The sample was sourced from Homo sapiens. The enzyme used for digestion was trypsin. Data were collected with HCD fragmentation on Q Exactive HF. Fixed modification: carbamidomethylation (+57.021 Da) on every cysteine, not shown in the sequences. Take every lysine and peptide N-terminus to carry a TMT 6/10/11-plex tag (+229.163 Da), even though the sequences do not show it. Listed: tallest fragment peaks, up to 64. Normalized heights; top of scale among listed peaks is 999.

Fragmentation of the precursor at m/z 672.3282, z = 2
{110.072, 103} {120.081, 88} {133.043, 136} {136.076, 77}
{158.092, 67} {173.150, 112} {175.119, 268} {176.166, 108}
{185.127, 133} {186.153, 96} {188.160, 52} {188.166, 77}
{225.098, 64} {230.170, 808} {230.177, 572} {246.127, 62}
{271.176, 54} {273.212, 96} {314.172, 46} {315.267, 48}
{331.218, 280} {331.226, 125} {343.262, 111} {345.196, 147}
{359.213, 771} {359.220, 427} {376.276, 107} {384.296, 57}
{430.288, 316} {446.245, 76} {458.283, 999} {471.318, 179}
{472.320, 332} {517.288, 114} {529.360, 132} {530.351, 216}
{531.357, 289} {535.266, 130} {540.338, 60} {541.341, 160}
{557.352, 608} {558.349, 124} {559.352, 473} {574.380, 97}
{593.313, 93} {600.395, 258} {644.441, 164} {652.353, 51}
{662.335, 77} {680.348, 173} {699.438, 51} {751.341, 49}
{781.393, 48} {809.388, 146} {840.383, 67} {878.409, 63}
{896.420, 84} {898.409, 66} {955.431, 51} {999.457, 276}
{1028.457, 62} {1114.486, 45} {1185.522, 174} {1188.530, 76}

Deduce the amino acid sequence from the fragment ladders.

Precursor m/z 672.3282 at 2+ works out to 1342.642 Da neutral mass.

With water plus a proton (19.018) as the starting point, the y ladder from the C-terminus reads:
y1 175.119: +156.101 = R
y(n) 535.266: +360.147 = a gap that this step does not resolve
y(n) 751.341: +216.075 = possibly D + T, or E + S
y(n) 898.409: +147.068 = F
y(n) 999.457: +101.048 = T
From the last y ion to the whole peptide (MH+): 344.19 = D with the terminal +229.16

b fragments, read from the N-terminus, starting with one proton (1.007):
b1 345.196: +344.189 = D with the terminal +229.16
b2 446.245: +101.049 = T
b3 593.313: +147.068 = F
b4 680.348: +87.035 = S
b5 809.388: +129.040 = E
b6 896.420: +87.032 = S
Subtracting water and the last b ion from MH+: 429.22 = a gap that this step does not resolve

From b 896.420, y 175.119 and the neutral mass: 273.12 = possibly C(+57.02) + L/I, or S + W

That gives DTFSES<gap 273.12>R; these steps do not settle the rest.

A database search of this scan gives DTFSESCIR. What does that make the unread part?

Gap 273.12 -> C(+57.02)I (273.115)
The peptide's calculated mass is 1342.639 Da.

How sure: confident, 99%
Explained peaks: 120.081: imm(F); 133.043: imm(C(cam)); 158.092: y1-NH3; 175.119: y1; 230.170: cleaved tag; 271.176: y2-NH3; 345.196: b1; 446.245: b2; 535.266: y4; 593.313: b3; 652.353: a4; 662.335: b4-H2O; 680.348: b4; 751.341: y6; 781.393: a5; 809.388: b5; 878.409: b6-H2O; 896.420: b6; 898.409: y7; 999.457: y8